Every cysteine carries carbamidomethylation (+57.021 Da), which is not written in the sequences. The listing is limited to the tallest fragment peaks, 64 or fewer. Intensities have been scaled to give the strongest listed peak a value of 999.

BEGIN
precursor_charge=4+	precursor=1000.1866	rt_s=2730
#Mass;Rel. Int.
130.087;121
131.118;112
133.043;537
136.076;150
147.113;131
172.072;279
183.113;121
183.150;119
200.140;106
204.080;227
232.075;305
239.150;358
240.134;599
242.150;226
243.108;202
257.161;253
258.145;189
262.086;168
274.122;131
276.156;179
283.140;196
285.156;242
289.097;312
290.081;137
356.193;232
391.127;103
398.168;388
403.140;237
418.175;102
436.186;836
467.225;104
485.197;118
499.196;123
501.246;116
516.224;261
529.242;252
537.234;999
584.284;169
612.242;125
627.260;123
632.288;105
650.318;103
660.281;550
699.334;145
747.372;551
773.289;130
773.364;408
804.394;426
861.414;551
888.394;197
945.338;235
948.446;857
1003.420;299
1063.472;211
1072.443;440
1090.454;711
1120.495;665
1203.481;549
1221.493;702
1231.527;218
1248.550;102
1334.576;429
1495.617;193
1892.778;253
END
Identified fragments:
537.234,y4
948.446,y9
436.186,y3
1090.454,b9
1221.493,b10
1120.495,y11
747.372,y6
861.414,y8
660.281,b5
1203.481,b10-H2O
133.043,Imm-C(cam)
1072.443,b9-H2O
1334.576,b11
804.394,y7
773.364,b6
398.168,PGQD internal
289.097,CQ internal
232.075,CA internal
1003.420,b8
172.072,GN internal
1892.778,y18
257.161,QK internal
529.242,b4
285.156,GNL internal
403.140,CAGN internal
356.193,NLQ internal
204.080,CA-CO internal
242.150,LQ internal
1231.527,y12-NH3
1063.472,y10
243.108,AGN internal
888.394,b7
283.140,PGQ internal
1495.617,y14
258.145,y2-H2O
276.156,y2
262.086,TC internal
136.076,Imm-Y
290.081,CE internal
274.122,IC internal
147.113,y1
130.087,y1-NH3
485.197,PGQDS internal
501.246,a4
632.288,a5
391.127,TCE internal
650.318,y5
418.175,y3-H2O
1248.550,y12
Leading candidate: LYDHMIDDSMICAGNLQKPGQDSCQGDSGGPLTCEK
Confidence: 99%
PTMs: only the fixed ones | Formula: C162H257N47O61S5 | Explained intensity: 85% | Bond coverage: 22 of 35 | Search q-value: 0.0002 | Source protein: Factor VII-activating protease (HABP2, A0A5F5PJC3)

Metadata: The biological source of the sample is Equus caballus. The study profiles the equine synovial fluid proteome to find protein markers that separate septic from non-septic joint disease, and osteoarthritis from osteochondrosis. Synovial fluid from clinically diagnosed horses and from healthy abattoir joints was compared by label-free quantitative proteomics. The runs here cover the healthy, osteoarthritis and osteochondrosis groups. Sample conditions: material: synovial fluid; health: healthy; collection: post mortem, abattoir; extract: ProteoMiner low-abundance protein enrichment, on-bead tryptic digest. Protease for the digest: trypsin. The measurements were made on Q Exactive.